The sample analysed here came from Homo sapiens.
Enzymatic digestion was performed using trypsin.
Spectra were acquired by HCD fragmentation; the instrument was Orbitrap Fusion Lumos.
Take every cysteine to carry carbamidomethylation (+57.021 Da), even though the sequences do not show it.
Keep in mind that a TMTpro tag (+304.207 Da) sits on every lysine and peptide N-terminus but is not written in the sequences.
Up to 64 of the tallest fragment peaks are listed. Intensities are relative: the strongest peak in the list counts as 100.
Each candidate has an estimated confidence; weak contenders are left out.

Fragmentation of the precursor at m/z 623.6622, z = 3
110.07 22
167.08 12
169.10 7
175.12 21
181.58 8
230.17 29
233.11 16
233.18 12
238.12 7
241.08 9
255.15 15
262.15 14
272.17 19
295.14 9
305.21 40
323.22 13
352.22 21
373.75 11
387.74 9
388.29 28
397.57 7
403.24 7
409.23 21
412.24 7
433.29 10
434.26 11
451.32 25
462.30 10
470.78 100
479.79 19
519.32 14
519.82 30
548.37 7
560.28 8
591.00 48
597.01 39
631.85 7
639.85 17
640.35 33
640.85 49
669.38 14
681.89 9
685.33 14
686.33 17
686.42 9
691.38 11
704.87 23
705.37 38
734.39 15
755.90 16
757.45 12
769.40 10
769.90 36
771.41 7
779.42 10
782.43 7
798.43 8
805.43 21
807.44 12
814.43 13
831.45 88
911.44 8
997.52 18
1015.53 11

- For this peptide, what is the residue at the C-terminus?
  R, arginine.

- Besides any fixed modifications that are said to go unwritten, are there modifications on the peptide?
  Yes, the peptide bears phosphorylation on S6.

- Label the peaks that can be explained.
  - 175.12: y1
- 272.17: y2
- 409.23: y3
- 734.39: y6
- 831.45: y7
- 434.26: b1
- 352.22: b3^2
- 387.74: b4^2
- 255.15: y2-NH3
- 997.52: y9-H3PO4
- 669.38: y12-H3PO4^2
- 686.42: b3-NH3
- 757.45: b4-NH3
- 470.78: b6-H3PO4^2
- 681.89: b10-H3PO4^2
- 591.00: parent-H3PO4^3
- 560.28: internal-PPVEH
- 110.07: imm H
- 305.21: tag ion

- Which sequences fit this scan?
  ELRAPS(ph)PPVEHPR, 99%

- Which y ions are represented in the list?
  y1, y2, y3, y6 and y7.

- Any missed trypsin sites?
  Missed after R3; count 1.

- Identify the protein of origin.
  Proline and serine-rich protein 2 (PROSER2, Q86WR7), residues 174 to 186.